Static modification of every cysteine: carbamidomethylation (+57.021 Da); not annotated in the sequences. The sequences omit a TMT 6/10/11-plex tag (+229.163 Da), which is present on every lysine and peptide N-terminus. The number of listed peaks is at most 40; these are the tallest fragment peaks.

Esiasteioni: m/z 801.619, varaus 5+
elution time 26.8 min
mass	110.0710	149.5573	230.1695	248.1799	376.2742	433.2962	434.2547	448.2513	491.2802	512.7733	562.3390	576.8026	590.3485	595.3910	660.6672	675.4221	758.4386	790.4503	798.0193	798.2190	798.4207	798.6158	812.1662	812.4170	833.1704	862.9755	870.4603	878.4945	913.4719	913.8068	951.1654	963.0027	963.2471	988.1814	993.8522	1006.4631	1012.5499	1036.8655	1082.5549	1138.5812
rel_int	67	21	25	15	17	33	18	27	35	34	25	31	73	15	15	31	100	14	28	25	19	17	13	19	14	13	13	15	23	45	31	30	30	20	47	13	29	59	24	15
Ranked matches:
#1 NFVPAHEQIEAGR[+0.9840]WDVAEVAKDEYDLEGK, tentative, 45%
#2 NFVPAHEQIEAGRWDVAEVAKDEYDLEGK isolated at M+1, tentative, 40%
The 1 Da shift has two readings: isotope or deamidation.
Protein match: Formate dehydrogenase (FDH, G0SGU4) | Protein's organism: Chaetomium thermophilum | Neutral mass: 4003.059 Da
Interpreted peaks (first sequence): b5 at 758.4386 | b3 at 590.3485 | immonium H at 110.0710 | y20 3+ at 913.8068 | b2 at 491.2802 | b7 2+ at 512.7733 | y2 at 433.2962 | b8 2+ at 576.8026 | y4 at 675.4221 | y14 2+ at 1012.5499 | p-H2O 5+ at 798.0193 | b6 2+ at 448.2513 | whole tag at 230.1695 | p-NH3 5+ at 798.2190 | y3 at 562.3390 | y7 at 1082.5549 | p-NH3 5+ 13C at 798.4207 | y1 at 376.2742 | p-NH3 5+ 13C2 at 798.6158 | y5 at 790.4503 | y11 2+ at 862.9755

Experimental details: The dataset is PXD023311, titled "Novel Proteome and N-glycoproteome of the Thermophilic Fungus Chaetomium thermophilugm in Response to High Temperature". The sample comes from Thermochaetoides thermophila. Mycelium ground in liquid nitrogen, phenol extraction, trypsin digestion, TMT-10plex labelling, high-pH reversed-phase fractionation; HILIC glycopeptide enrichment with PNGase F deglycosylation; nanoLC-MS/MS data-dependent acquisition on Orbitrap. Digest: trypsin. Run on Q Exactive Plus, fragmented with HCD.